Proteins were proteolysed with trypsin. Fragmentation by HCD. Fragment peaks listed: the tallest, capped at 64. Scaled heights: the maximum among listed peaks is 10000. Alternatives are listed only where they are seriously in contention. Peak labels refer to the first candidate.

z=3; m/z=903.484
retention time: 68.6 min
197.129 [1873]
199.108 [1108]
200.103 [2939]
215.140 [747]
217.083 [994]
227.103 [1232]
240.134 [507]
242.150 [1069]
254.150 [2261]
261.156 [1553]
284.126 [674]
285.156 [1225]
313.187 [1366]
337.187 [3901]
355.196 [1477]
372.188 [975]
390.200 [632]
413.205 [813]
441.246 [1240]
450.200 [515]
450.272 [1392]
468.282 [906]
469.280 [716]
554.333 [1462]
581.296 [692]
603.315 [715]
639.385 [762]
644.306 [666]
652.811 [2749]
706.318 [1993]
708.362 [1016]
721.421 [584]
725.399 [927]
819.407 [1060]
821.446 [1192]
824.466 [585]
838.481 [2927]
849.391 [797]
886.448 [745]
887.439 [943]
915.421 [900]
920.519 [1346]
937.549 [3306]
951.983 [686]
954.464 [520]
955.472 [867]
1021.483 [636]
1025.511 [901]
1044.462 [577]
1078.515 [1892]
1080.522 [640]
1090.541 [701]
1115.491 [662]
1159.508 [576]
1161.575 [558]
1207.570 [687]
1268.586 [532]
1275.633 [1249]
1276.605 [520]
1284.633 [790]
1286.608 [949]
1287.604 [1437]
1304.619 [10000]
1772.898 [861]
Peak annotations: y12 (1304.62), b9 (937.55), b2 (200.10), b8 (838.48), y12²⁺ (652.81), internal-PVG (254.15), y6 (706.32), y10 (1078.52), internal-VP (197.13), y2 (261.16), internal-PVGT (355.20), b5 (554.33), y12-NH3 (1287.60), b3 (313.19), b9-NH3 (920.52), b4 (441.25), internal-PE (227.10), internal-IGN (285.16), b8-NH3 (821.45), internal-PE-CO (199.11), internal-QI (242.15), y7 (819.41), b7-NH3 (708.36), y3-H2O (372.19), y12-H2O (1286.61), b7 (725.40), internal-PVGTL (468.28), internal-TL (215.14), y17²⁺ (886.45), y5 (603.32), y11 (1207.57), internal-PEG (284.13), y12-NH3²⁺ (644.31), y3 (390.20)
Sequences that fit:
1) AQIQIGNIVPVGTLPEGTTICNVENK (99%)
Chemical formula: C117H198N32O39S | Bond coverage: 15 of 25 | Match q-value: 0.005 | Measured neutral mass: 2707.430 Da | Residues the ladder does not order: A1-Q2, G6-N7, P10-L14, G17-T19, N22-V23, N25-K26